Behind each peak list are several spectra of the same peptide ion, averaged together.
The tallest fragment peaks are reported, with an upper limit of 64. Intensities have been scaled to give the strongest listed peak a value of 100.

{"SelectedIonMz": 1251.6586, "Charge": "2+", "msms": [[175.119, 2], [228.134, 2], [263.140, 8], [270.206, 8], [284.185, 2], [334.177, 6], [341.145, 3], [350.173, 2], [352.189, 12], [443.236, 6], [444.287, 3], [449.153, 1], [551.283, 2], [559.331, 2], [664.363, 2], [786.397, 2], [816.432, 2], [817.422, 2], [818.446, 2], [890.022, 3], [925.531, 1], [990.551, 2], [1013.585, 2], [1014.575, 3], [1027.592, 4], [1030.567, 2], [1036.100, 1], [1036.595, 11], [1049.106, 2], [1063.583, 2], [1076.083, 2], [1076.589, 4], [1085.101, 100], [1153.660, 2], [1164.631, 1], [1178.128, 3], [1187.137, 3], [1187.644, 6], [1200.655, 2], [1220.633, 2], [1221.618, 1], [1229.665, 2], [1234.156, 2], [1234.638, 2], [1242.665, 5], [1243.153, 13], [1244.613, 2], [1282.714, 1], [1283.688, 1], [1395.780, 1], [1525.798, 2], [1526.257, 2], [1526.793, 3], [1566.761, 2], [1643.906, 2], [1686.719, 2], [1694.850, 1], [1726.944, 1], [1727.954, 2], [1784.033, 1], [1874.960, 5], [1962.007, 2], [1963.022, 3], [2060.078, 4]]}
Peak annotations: 228.134 -> int LN | 443.236 -> b5 | 449.153 -> y4 | 559.331 -> b12-H2O++ | 890.022 -> b17++ | 925.531 -> b18++ | 990.551 -> b11-NH3 | 1027.592 -> b20++ | 1030.567 -> y19++ | 1076.083 -> b21-H2O++ | 1076.589 -> b21-NH3++ | 1085.101 -> b21++ | 1178.128 -> b23++ | 1187.644 -> y22++ | 1242.665 -> parent-H2O++ | 1243.153 -> parent-NH3++ | 1282.714 -> b13 | 1395.780 -> b14 | 1566.761 -> y14 | 1963.022 -> y18 | 2060.078 -> y19
Sequence: GATGRPVALLAQFLLNRAGFN[Deamidated]GEE 0.90
Calculated mass: 2501.3027 Da
Intensity explained: 58%

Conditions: The sample was prepared from Escherichia coli. MS/MS fragmentation: HCD.